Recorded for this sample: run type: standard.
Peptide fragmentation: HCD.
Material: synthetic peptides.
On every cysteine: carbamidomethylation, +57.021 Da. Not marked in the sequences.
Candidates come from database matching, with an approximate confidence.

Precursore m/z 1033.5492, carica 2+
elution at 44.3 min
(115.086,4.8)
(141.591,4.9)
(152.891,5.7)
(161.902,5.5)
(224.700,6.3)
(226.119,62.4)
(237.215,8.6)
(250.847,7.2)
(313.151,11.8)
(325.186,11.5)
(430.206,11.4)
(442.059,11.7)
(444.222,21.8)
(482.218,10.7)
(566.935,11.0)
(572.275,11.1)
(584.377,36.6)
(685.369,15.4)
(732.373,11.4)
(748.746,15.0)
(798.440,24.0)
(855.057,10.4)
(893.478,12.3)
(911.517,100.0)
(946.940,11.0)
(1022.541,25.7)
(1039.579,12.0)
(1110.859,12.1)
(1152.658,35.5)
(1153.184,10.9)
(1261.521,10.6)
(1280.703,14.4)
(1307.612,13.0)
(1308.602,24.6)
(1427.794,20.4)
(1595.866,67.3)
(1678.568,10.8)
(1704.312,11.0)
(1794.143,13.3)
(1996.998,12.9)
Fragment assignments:
y8: 911.517
y14: 1595.866
int. PQ: 226.119
y5: 584.377
y10: 1152.658
y9-NH3: 1022.541
y14++: 798.440
int. QPAF: 444.222
y12: 1427.794
int. PAFQIQ: 685.369
y11: 1280.703
y9: 1039.579
int. SPQ: 313.151
int. PLN: 325.186
Putative peptide: SASPQPAFQIQPETPLNLK, probability 90%
Modifications: none | Calculated monoisotopic mass: 2065.0844 Da | Mass error: -0.3 ppm | Intensity explained: 62% | Backbone bonds with an ion: 7 of 18 | Residues whose order the peaks leave open: S1-Q5, P6-A7, P12-T14, P15-K19